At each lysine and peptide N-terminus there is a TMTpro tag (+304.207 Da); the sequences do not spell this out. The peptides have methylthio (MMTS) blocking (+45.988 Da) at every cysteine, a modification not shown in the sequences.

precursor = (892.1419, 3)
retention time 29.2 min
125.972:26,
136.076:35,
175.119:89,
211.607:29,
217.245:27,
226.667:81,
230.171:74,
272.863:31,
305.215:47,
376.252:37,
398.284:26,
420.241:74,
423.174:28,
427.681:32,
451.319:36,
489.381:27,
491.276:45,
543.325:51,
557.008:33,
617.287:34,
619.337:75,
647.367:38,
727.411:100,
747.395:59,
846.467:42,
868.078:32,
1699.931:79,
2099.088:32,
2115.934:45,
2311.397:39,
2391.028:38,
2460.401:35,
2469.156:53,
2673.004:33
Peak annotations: y(1) 175.119, tag ion 305.215, b(1) 420.241, b(2) 491.276, y(5) 543.325, b(3) 619.337, y(7) 727.411, b(4) 747.395, b(5) 846.467, y(13) 1699.931
Sequence: DAQQVEPEGQEKPSPATVR
Estimated probability: 99%
Chemical formula: C102[13C]14H190N28[15N]4O39 | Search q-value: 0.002 | Protein match: Protein PRRC2C (PRRC2C, Q9Y520) | Protein positions: 2130-2148 | Order not fixed by the main ion series: P7-K12, P13-S14, P15-V18

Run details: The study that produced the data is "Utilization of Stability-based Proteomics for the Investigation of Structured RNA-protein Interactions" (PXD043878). Sample organism: Homo sapiens. Recorded for this sample: strain: LNCaP; material: nuclear lysate. Enzymatic digestion was performed using trypsin. The peptide ions were fragmented by HCD; the mass spectrometer was Orbitrap Exploris 480.